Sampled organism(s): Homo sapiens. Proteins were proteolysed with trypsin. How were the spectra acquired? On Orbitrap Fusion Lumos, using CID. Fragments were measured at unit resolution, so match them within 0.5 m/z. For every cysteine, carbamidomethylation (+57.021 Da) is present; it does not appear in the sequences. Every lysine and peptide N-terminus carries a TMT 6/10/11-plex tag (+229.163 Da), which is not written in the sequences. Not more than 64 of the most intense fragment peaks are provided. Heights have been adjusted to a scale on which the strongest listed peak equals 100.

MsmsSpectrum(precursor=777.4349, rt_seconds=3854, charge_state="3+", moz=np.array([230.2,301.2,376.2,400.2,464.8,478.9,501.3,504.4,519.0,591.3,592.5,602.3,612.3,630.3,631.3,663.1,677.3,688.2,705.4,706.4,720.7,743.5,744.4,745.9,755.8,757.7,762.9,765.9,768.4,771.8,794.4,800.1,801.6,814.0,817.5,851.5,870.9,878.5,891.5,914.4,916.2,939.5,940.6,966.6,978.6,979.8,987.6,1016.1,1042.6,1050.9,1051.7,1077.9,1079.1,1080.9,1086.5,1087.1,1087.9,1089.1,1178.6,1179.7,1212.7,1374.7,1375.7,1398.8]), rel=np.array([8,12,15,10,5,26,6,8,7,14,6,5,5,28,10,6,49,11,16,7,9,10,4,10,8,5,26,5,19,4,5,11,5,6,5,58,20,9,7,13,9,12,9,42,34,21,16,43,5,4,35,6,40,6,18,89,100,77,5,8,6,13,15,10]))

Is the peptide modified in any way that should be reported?
Negative.

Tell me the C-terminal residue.
Lysine (K)

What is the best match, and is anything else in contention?
1) AVTELGRPVAESWNSQK, confident, 99%

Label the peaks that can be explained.
* 376.2 = y1
* 504.4 = y2
* 591.3 = y3
* 705.4 = y4
* 891.5 = y5
* 978.6 = y6
* 1178.6 = y8
* 1374.7 = y10
* 688.2 = y10++
* 765.9 = y11++
* 794.4 = y12++
* 851.5 = y13++
* 301.2 = b1
* 400.2 = b2
* 501.3 = b3
* 630.3 = b4
* 743.5 = b5
* 478.9 = b7++
* 720.7 = b12++
* 870.9 = b14++
* 914.4 = b15++
* 939.5 = b7-NH3
* 677.3 = b11++ or y16+++
* 631.3 = b4 M+1
* 706.4 = y4 M+1
* 744.4 = b5 M+1

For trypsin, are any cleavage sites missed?
No site was missed.